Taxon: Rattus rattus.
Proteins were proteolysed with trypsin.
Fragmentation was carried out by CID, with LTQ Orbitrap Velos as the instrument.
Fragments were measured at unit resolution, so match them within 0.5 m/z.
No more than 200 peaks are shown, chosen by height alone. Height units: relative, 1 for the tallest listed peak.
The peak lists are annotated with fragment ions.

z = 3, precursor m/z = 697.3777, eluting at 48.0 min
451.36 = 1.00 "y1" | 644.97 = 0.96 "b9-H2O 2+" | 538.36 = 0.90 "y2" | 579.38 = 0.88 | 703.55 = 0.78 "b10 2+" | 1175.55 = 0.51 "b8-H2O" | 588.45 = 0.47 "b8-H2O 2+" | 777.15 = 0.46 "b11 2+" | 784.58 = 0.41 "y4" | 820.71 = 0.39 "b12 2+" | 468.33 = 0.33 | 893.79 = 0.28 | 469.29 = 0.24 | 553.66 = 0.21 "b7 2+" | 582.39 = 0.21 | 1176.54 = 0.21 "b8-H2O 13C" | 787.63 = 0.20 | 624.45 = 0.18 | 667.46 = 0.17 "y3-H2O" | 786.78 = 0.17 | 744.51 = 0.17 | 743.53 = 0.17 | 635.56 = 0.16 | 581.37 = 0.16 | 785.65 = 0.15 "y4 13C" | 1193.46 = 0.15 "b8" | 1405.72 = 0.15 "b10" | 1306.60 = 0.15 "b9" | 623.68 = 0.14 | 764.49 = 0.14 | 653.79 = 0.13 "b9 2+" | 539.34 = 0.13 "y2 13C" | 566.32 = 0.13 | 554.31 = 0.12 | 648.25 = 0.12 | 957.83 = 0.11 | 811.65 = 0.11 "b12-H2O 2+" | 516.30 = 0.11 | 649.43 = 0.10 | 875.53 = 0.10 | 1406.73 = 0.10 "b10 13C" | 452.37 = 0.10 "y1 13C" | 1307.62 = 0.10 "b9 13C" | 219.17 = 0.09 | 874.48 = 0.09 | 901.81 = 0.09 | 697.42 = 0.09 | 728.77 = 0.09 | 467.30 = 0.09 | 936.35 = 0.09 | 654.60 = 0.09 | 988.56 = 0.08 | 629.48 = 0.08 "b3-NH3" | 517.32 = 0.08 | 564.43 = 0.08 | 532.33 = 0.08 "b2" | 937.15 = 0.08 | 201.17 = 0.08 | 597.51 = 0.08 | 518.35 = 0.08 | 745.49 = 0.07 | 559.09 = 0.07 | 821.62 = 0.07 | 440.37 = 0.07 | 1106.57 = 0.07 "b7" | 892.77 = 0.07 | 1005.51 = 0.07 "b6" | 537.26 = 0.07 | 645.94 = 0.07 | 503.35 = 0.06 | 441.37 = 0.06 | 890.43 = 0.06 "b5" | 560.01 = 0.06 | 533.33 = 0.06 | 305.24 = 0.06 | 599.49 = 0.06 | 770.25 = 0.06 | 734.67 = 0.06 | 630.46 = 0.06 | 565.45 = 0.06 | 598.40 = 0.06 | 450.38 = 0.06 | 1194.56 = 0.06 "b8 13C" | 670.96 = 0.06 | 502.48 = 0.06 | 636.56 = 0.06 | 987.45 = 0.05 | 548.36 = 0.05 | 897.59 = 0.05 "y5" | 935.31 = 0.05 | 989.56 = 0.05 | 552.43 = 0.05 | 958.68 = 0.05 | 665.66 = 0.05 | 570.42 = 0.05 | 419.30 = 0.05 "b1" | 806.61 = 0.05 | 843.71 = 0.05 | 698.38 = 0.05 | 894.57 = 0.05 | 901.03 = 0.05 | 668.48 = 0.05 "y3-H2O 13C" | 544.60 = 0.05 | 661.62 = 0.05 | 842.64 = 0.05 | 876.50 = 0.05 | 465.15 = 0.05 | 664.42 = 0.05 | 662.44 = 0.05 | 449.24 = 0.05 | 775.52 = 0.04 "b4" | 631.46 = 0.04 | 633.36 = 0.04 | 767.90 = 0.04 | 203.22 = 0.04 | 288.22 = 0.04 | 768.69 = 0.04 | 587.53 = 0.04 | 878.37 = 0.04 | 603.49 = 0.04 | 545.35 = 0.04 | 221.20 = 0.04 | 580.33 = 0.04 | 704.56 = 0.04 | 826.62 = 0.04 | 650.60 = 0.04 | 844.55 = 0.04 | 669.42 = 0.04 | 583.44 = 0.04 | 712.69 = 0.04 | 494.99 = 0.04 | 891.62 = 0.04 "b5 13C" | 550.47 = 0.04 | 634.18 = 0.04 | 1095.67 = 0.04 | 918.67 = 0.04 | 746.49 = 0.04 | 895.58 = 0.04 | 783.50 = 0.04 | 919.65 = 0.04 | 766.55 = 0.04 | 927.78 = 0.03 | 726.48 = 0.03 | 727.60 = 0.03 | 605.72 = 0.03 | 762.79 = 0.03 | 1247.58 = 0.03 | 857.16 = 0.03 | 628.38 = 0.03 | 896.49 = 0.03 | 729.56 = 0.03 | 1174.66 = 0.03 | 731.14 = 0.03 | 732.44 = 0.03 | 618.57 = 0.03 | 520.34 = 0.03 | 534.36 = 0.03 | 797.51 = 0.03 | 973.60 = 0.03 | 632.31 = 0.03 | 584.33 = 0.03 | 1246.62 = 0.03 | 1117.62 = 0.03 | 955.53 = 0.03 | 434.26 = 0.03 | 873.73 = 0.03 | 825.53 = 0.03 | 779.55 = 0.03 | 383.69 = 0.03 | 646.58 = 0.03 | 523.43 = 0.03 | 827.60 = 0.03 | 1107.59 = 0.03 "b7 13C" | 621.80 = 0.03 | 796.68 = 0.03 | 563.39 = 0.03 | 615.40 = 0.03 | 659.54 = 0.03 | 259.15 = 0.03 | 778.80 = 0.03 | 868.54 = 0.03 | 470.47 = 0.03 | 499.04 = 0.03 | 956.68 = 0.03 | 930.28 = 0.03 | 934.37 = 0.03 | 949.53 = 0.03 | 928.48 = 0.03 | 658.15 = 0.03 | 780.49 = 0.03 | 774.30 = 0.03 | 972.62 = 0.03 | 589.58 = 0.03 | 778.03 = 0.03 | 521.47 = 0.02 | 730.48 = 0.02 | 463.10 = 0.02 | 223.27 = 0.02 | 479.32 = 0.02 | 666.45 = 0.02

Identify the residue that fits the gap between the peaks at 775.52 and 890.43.
With a residue mass of 115.03, aspartate (D) matches the gap of 114.91.

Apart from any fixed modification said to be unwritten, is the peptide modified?
Yes, this peptide has an iTRAQ 8-plex tag on the N-terminus and an iTRAQ 8-plex tag on K13.

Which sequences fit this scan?
(itraq8)-NLNEDDTSLVFSK(itraq8), 99%

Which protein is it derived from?
Neurolysin, mitochondrial (Nln, P42676, Rattus norvegicus), residues 205 to 217.

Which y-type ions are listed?
y1, y2, y4 and y5.

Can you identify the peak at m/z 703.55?
Ion b10 2+ is the peak at m/z 703.55: the first 10 residues (NLNEDDTSLV), charge 2+.